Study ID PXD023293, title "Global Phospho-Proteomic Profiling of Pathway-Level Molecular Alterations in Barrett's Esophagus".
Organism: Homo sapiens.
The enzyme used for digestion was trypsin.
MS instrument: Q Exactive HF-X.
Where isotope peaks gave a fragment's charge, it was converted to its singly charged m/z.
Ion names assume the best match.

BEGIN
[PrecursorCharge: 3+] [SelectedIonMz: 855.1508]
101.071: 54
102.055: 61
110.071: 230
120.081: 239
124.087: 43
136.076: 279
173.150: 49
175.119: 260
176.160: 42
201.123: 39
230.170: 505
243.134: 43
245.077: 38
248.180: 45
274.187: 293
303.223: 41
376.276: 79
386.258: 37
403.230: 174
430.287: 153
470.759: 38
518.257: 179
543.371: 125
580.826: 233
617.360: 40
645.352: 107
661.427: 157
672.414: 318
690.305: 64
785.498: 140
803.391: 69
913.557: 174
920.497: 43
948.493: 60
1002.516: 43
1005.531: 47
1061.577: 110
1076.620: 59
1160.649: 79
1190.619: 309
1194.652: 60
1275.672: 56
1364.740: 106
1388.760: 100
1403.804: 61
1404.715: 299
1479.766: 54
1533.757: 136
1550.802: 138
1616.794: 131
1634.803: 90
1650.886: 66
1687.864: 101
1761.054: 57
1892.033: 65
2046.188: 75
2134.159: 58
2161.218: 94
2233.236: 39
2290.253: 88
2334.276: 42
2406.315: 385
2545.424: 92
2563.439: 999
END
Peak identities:
175.12  y1+
274.19  y2+
403.23  y3+
518.26  y4+
690.31  y6+
803.39  y7+
1160.65  y8+
580.83  y8++
1275.67  y9+
1388.76  y10+
1650.89  y12+
1892.03  y14+
2134.16  y16+
2233.24  y17+
430.29  b2+
543.37  b3+
672.41  b4+
785.50  b5+
913.56  b6+
1076.62  b7+
1403.80  b10+
1761.05  b11+
2046.19  b14+
2161.22  b15+
2290.25  b16+
303.22  a1+
2563.44  prec+
243.13  int(LE)
245.08  int(DE)
101.07  imm. Q
102.06  imm. E
136.08  imm. Y
230.17  tag ion
Peptide call: (tmt)-TVLELQYVLDK(tmt)LGDDEVR
Confidence: 0.99
Not ruled out: -
Elemental formula: C109[13C]8H193N25[15N]2O36; Calculated monoisotopic mass: 2562.4311 Da; Matched intensity: 60%; Bonds covered: 16 of 17; Organism: Homo sapiens; Observed mass: 2562.431 Da